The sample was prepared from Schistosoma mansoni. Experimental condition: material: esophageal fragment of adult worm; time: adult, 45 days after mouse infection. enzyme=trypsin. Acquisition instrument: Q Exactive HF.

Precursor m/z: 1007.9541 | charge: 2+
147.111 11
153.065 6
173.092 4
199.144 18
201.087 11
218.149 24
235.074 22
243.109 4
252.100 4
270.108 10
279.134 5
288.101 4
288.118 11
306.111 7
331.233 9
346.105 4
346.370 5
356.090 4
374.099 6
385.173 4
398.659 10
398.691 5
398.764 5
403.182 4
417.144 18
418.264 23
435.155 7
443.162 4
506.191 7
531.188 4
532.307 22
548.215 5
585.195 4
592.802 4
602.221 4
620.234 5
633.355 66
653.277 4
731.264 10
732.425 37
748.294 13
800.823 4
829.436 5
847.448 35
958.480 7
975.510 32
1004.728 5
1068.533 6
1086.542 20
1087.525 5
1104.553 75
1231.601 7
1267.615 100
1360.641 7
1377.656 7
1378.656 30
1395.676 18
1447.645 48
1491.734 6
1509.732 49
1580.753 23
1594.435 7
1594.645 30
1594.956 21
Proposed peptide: AESM[Oxidation]ANQYEQDVTNSIAK (99%)
Modified residues: oxidation on M4
Elemental formula: C82H131N23O34S
Calculated mass: 2013.8949 Da
Matched intensity: 70%
Bond coverage: 16 of 17
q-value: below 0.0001
Taxon: Schistosoma mansoni
Residues the ladder does not order: A1-E2
Fragment assignments:
ion	m/z
y1	147.111
a2	173.092
b2	201.087
y2	218.149
int SM[Oxidation]	235.074
int NQ	243.109
b3-H2O	270.108
int SM[Oxidation]A-H2O	288.101
b3	288.118
int SM[Oxidation]A	306.111
y3	331.233
b4-H2O	417.144
y4	418.264
b4	435.155
b5	506.191
y5	532.307
b6-H2O	602.221
b6	620.234
y6	633.355
b7-NH3	731.264
y7	732.425
b7	748.294
y8-H2O	829.436
y8	847.448
y9-NH3	958.480
y9	975.510
y10-H2O	1086.542
y10-NH3	1087.525
y10	1104.553
y11	1267.615
y12-H2O	1377.656
y12-NH3	1378.656
y12	1395.676
y14	1580.753